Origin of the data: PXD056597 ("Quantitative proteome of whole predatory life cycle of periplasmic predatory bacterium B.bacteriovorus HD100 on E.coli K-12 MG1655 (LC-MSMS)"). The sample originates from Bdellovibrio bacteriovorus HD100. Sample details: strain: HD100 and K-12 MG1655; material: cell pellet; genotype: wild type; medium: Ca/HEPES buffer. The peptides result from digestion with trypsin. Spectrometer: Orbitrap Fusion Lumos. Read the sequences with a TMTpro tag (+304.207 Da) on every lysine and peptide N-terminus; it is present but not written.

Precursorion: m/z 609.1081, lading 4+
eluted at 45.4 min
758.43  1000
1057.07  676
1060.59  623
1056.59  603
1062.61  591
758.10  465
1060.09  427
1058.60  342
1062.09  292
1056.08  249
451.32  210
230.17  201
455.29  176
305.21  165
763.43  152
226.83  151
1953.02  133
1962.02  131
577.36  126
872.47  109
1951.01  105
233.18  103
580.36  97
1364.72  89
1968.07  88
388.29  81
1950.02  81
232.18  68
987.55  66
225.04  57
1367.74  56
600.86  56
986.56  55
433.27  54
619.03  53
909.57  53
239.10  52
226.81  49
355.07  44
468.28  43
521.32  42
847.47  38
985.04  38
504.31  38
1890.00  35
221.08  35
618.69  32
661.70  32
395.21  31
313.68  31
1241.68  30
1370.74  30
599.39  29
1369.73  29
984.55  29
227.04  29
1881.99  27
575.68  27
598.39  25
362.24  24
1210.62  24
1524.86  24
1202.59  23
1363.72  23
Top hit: GKDGYKYEEK 0.90
PTMs: only the fixed ones | Mass error: -1.0 ppm | Cleavages seen: 6 of 9 | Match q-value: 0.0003 | Protein match: 1,4-dihydroxy-2-naphthoyl-CoA synthase (menB, Q6MHP8) | Residues: 96-105 | Protein's organism: Bdellovibrio bacteriovorus
Fragment annotation:
451.32  y1+
580.36  y2+
872.47  y4+
1524.86  y7+
362.24  b1+
909.57  b3+
455.29  b3++
521.32  b6+++
575.68  b7+++
618.69  b8+++
661.70  b9+++
305.21  whole tag
619.03  b8+++ 13C